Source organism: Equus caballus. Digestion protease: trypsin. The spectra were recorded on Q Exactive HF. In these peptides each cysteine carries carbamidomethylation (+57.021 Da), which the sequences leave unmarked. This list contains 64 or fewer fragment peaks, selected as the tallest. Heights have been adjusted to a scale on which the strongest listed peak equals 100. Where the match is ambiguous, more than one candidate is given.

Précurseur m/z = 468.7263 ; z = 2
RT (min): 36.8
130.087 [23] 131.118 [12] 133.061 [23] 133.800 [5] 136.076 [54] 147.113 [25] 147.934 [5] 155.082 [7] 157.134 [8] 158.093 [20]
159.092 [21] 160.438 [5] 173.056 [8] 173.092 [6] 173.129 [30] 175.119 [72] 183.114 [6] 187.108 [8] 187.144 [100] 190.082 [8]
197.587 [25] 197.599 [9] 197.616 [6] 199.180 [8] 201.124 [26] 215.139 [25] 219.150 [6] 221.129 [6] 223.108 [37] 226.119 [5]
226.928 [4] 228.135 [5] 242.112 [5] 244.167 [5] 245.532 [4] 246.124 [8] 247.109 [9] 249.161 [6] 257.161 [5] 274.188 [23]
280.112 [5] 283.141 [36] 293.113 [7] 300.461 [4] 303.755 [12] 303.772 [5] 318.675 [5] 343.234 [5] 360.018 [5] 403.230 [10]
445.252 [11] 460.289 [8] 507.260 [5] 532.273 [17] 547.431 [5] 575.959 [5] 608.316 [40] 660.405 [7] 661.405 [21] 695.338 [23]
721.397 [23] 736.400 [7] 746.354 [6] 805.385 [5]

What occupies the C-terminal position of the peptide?
Arginine, i.e. R.

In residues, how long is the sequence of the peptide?
7 amino acid residues.

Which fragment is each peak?
mz,ion
175.119,y_1
274.188,y_2
403.230,y_3
532.273,y_4
695.338,y_5
242.112,b_2
158.093,y_1-NH3
257.161,y_2-NH3
805.385,y_6-H2O
136.076,immonium Y

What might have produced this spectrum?
(+42.01)-AQYEEVR (confident)